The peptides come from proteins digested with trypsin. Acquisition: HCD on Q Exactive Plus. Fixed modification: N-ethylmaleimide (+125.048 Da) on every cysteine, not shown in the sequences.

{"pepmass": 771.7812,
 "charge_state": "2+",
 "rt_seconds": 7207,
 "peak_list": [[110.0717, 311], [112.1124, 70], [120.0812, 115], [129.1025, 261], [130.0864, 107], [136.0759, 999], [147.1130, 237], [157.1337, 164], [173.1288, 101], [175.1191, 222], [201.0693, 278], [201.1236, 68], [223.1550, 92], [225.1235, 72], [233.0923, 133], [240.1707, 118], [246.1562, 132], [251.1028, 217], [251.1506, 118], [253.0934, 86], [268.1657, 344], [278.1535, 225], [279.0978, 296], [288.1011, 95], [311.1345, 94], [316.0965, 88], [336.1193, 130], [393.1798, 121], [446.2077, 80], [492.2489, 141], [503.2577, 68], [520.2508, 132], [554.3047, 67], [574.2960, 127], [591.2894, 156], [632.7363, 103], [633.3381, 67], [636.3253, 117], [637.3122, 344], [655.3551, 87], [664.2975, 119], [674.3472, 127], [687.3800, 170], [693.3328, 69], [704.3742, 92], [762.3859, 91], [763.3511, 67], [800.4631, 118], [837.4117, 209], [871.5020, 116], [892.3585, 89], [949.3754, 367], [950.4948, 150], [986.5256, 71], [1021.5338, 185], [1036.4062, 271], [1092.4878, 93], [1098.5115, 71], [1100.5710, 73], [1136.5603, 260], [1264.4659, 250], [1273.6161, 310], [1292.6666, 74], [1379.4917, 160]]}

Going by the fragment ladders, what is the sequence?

The neutral mass is 1541.548 Da for the 2+ precursor at m/z 771.7812.

y series, reading in from the C-terminus, initial value water plus a proton (19.018):
y1 147.1130: +128.0952 = K
y2 278.1535: +131.0405 = M
y3 393.1798: +115.0263 = D
y4 492.2489: +99.0691 = V
y6 664.2975: +172.0486 = maybe D + G; order not shown
y7 892.3585: +228.0610 = C(+125.05)
y8 949.3754: +57.0169 = G
y9 1036.4062: +87.0308 = S
y10 1264.4659: +228.0597 = C(+125.05)
y11 1379.4917: +115.0258 = D
From the end of the y ladder to the whole peptide (MH+): 163.06 = Y

Result: YDCSGC<gap 172.0486>VDMK, incomplete where a mass is shown.

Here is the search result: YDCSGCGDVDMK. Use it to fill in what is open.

172.0486 = GD (calculated 172.048)
Calculated mass 1541.547 Da; observed 1541.548 Da.

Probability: 0.99
Matched peaks: 136.0759 -> imm. Y; 949.3754 -> y8; 279.0978 -> b2; 1036.4062 -> y9; 129.1025 -> y1-H2O; 1264.4659 -> y10; 147.1130 -> y1; 278.1535 -> y2; 251.1028 -> a2; 1379.4917 -> y11; 492.2489 -> y4; 393.1798 -> y3; 664.2975 -> y6; 130.0864 -> y1-NH3; 632.7363 -> y10²⁺; 892.3585 -> y7